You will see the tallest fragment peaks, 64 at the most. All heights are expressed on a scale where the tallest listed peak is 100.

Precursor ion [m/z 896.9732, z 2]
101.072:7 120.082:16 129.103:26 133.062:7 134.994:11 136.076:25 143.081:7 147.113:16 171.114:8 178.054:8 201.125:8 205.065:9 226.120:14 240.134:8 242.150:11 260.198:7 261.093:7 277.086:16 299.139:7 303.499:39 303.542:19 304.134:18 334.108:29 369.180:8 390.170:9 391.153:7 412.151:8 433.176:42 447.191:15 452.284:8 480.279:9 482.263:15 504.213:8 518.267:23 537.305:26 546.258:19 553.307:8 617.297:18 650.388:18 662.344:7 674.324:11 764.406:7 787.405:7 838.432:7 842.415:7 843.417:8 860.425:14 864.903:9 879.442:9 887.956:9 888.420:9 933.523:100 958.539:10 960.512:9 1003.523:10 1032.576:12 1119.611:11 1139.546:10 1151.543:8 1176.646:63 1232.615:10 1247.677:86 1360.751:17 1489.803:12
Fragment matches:
* 147.113 = y1 +K
* 260.198 = y2 +I
* 480.279 = y4 +GY
* 537.305 = y5 +G
* 650.388 = y6 +I
* 933.523 = y8 +PW
* 1032.576 = y9 +V
* 1119.611 = y10 +S
* 1176.646 = y11 +G
* 1247.677 = y12 +A
* 1360.751 = y13 +I
* 1489.803 = y14 +E
* 304.134 = b3 +VGM[Oxidation]
* 433.176 = b4 +E
* 546.258 = b5 +I
* 617.297 = b6 +A
* 674.324 = b7 +G
* 860.425 = b9 +SV
* 838.432 = y16-18^2+
* 240.134 = b3-64
* 369.180 = b4-64
* 482.263 = b5-64
* 842.415 = b9-18
* 129.103 = a2
* 518.267 = a5
* 887.956 = p-18^2+
* 171.114 = internal-IG
* 205.065 = internal-GM[Oxidation]
* 242.150 = internal-IAG
* 277.086 = internal-M[Oxidation]E
* 334.108 = internal-GM[Oxidation]E
* 390.170 = internal-M[Oxidation]EI
* 447.191 = internal-GM[Oxidation]EI
* 136.076 = Imm-Y
Call: VGM[Oxidation]EIAGSVPWIGGYIK (prob. 99%)
Modified residues: oxidation on M3
Elemental formula: C83H129N19O23S
Precursor mass error: +5.0 ppm
Explained intensity: 70%
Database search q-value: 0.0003
Protein match: Cytochrome b6 (KB449_11085, A0ABT6TG17)
Protein positions: 158-174
Residues whose order the peaks leave open: V1-M3, P10-W11, G14-Y15

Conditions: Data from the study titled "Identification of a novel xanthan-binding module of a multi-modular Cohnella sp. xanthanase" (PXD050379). Sample organism: Cohnella sp. The sample: strain: 56 VKM B-36720; genome: JAZDQE000000000; material: culture supernatant (secretome); extract: in-gel tryptic digest. Enzymatic digestion was performed using trypsin. Run on Q Exactive HF, fragmented with HCD.